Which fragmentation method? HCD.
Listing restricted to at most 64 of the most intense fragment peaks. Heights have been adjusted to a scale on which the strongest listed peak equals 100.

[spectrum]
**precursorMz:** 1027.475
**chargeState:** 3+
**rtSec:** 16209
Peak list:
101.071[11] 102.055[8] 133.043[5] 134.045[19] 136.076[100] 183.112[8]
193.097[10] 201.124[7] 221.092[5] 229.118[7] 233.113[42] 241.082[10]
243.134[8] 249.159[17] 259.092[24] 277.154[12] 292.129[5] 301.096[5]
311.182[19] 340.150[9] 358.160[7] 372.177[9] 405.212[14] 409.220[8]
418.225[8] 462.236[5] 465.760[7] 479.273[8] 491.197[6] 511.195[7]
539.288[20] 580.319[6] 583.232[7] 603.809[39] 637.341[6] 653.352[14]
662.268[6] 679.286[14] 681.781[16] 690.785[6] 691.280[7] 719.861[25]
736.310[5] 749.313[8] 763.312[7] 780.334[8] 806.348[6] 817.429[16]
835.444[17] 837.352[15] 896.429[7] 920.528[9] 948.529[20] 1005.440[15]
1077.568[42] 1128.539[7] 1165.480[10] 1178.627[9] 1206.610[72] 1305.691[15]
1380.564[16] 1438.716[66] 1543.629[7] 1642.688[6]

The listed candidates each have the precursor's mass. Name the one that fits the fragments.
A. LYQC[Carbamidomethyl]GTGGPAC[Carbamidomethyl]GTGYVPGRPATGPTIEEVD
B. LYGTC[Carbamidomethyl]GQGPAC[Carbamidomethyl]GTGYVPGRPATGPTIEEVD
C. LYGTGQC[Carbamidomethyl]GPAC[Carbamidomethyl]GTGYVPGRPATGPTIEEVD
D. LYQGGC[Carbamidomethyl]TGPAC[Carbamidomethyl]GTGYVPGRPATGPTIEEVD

D
Match counts for b and y ions: 15 for A, 14 for B, 14 for C and 17 for D.

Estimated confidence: 99%
Assignments:
| m/z | ion |
|---|---|
| 101.071 | Q immonium |
| 102.055 | E immonium |
| 133.043 | C(cam) immonium |
| 134.045 | y1 |
| 136.076 | Y immonium |
| 193.097 | internal GY-CO |
| 201.124 | internal EV-CO |
| 221.092 | internal GY |
| 229.118 | internal EV |
| 233.113 | y2 |
| 241.082 | internal EE-H2O |
| 243.134 | internal IE |
| 249.159 | a2 |
| 259.092 | internal EE |
| 277.154 | b2 |
| 292.129 | internal YQ |
| 311.182 | internal PGR |
| 340.150 | internal EEV-H2O |
| 358.160 | internal EEV |
| 372.177 | internal IEE |
| 405.212 | b3 |
| 462.236 | b4 |
| 479.273 | internal PGRPA |
| 491.197 | y4 |
| 580.319 | internal PGRPAT |
| 679.286 | b6 |
| 719.861 | y14++ |
| 763.312 | b7-NH3 |
| 780.334 | b7 |
| 837.352 | b8 |
| 1005.440 | b10 |
| 1128.539 | y11 |
| 1165.480 | b11 |
| 1380.564 | b14 |
| 1438.716 | y14 |
| 1543.629 | b15 |
| 1642.688 | b16 |